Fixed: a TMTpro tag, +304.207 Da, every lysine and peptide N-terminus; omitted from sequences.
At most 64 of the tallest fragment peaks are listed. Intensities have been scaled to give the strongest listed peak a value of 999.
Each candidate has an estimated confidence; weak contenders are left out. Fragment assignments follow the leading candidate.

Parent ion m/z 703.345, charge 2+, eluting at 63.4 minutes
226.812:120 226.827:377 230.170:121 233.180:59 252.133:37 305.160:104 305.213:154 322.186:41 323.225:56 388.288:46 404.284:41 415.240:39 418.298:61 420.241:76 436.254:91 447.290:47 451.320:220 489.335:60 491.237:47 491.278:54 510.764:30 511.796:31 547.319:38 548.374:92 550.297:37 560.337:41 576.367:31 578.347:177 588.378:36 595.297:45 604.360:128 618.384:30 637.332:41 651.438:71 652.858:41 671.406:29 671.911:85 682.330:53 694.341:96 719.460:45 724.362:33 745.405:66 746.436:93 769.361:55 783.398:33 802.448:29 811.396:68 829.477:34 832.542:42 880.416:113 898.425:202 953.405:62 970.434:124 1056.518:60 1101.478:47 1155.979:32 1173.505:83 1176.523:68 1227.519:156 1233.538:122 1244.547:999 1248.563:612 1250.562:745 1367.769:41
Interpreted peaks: y2+ +FR (322.186), y4+ +SW (595.297), y5+ +S (682.330), y6+ +S (769.361), y8+ +NS (970.434), b1+ +M (436.254), b2+ +N (550.297), b3+ +S (637.332), b4+ +S (724.362), b5+ +S (811.396), b6+ +S (898.425), y2-NH3+ (305.160), y3-NH3+ (491.237), y8-NH3+ (953.405), b6-H2O+ (880.416), a5+ (783.398), precursor-H2O++ (694.341), intact tag (305.213)
Match: MNSSSSWFR, probability 0.99
Modifications: only the fixed ones
Intensity explained: 20%
Backbone bonds with an ion: 7 of 8
Protein match: Putative methyl accepting chemotaxis protein (Bd1873, Q6MLY0)
Protein's organism: Bdellovibrio bacteriovorus
Neutral mass: 1404.675 Da
Order not shown by the fragments: F8-R9

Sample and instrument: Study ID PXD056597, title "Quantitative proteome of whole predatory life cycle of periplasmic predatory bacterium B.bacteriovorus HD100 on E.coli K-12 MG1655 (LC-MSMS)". The sample comes from Bdellovibrio bacteriovorus HD100. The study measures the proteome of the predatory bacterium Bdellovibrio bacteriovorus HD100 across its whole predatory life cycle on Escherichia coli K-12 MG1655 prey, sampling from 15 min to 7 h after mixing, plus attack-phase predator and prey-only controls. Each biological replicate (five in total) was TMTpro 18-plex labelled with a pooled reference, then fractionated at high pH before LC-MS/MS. Sample details: strain: HD100 and K-12 MG1655; material: cell pellet; genotype: wild type; medium: Ca/HEPES buffer. Proteins were proteolysed with trypsin. The peptides were measured on Orbitrap Fusion Lumos.